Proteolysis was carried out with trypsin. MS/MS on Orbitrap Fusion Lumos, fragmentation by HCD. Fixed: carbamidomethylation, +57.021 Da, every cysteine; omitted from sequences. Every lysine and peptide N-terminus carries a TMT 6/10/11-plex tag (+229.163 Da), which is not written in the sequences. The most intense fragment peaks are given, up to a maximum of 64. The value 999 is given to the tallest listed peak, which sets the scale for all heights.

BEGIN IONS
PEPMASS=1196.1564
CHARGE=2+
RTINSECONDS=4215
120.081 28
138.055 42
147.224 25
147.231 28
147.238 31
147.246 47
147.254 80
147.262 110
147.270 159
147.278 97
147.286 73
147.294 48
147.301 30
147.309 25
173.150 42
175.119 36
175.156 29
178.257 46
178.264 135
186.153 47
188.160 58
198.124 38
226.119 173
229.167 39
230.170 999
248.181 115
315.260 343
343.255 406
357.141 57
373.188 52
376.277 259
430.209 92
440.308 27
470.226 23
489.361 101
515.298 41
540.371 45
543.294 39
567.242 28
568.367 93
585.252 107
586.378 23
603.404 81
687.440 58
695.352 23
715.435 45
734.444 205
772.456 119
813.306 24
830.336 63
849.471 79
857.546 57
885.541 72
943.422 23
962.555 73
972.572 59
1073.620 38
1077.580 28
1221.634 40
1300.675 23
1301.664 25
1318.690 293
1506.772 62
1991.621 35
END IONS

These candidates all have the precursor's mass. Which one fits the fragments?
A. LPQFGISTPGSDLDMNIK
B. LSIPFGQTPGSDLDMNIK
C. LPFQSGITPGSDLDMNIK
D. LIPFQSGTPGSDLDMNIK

Best fit: A
Match counts for b and y ions: 18 for A, 12 for B, 14 for C and 12 for D.

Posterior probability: 99%
Peaks accounted for:
* 120.081 = immonium F
* 198.124 = PQ-CO internal
* 226.119 = PQ internal
* 230.170 = tag ion
* 315.260 = a1
* 343.255 = b1
* 357.141 = PGSD internal
* 373.188 = PQF internal
* 376.277 = y1
* 430.209 = PQFG internal
* 440.308 = b2
* 470.226 = PGSDL internal
* 489.361 = y2
* 540.371 = a3
* 543.294 = PQFGI internal
* 568.367 = b3
* 585.252 = PGSDLD internal
* 586.378 = y3-NH3
* 603.404 = y3
* 687.440 = a4
* 715.435 = b4
* 734.444 = y4
* 772.456 = b5
* 849.471 = y5
* 857.546 = a6
* 885.541 = b6
* 962.555 = y6
* 972.572 = b7
* 1073.620 = b8
* 1077.580 = y7
* 1221.634 = y9
* 1300.675 = y10-H2O
* 1301.664 = y10-NH3
* 1318.690 = y10
* 1506.772 = y12